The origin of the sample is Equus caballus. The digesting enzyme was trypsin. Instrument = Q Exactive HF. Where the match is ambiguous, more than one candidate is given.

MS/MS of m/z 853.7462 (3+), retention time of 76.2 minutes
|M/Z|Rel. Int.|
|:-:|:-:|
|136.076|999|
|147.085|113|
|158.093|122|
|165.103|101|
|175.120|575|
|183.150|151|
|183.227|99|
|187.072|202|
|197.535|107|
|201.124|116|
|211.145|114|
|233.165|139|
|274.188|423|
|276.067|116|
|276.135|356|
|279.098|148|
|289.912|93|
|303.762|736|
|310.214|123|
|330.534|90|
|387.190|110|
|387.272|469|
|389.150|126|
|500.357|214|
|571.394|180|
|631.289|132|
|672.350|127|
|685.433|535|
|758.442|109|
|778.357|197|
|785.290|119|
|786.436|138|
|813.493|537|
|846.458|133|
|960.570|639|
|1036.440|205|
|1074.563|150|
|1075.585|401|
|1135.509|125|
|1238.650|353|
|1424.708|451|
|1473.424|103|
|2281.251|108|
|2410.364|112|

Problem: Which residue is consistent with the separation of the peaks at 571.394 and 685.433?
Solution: Difference 114.039, in line with asparagine (N) (residue mass 114.043).

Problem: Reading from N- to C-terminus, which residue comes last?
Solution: R = arginine.

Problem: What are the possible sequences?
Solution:
- KNC(+57.02)DLFEEVGEYDFQNALIVR | 99%

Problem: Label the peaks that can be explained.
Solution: 136.076: Imm-Y; 960.570: y8; 175.120: y1; 813.493: y7; 685.433: y6; 387.272: y3; 1424.708: y12; 274.188: y2; 1075.585: y9; 276.135: internal FQ; 1238.650: y10; 500.357: y4; 1036.440: b8; 187.072: internal GE; 778.357: b6; 571.394: y5; 279.098: internal YD; 631.289: b5; 389.150: internal C(+57.02)DL; 1135.509: b9; 158.093: y1-NH3; 276.067: internal C(+57.02)D

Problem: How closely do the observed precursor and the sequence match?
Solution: From the calculated m/z, 853.7443, an error of +2.2 ppm follows.

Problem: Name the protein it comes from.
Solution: Albumin (ALB, P35747), residues 413 to 433.

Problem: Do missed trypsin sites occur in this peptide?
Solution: After K1; 1 in total.

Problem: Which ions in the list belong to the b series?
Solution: b5, b6, b8 and b9.